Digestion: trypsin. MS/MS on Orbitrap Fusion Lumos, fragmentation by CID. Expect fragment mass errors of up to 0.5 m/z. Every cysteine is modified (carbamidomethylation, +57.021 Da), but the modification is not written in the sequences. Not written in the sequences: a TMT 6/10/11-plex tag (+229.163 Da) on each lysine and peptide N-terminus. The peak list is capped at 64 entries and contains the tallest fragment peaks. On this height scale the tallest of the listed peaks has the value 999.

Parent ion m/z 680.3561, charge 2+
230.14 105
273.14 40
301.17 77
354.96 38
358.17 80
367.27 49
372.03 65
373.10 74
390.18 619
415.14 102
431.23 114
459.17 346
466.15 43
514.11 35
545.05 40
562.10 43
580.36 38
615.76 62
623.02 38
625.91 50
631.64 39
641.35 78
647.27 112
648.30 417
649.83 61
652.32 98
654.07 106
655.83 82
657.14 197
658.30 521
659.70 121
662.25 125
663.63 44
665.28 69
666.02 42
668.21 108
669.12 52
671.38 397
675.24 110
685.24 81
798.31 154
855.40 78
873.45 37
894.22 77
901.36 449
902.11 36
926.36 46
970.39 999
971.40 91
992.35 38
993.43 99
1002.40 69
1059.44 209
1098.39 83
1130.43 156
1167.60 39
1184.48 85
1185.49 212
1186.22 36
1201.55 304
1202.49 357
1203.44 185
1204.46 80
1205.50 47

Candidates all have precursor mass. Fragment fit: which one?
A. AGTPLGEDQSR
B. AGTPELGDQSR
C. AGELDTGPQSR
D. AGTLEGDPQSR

B = AGTPELGDQSR. For the b and y ions, the match counts are 12 for A, 15 for B, 10 for C and 12 for D.

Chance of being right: 0.99
Assigned peaks: 390.18 y3; 562.10 y5; 675.24 y6; 901.36 y8; 1002.40 y9; 1059.44 y10; 301.17 b1; 358.17 b2; 459.17 b3; 685.24 b5; 798.31 b6; 855.40 b7; 970.39 b8; 1098.39 b9; 1185.49 b10; 372.03 y3-H2O; 373.10 y3-NH3; 545.05 y5-NH3; 1167.60 b10-H2O; 273.14 a1; 431.23 a3; 671.38 p-H2O^2; 971.40 b8 iso1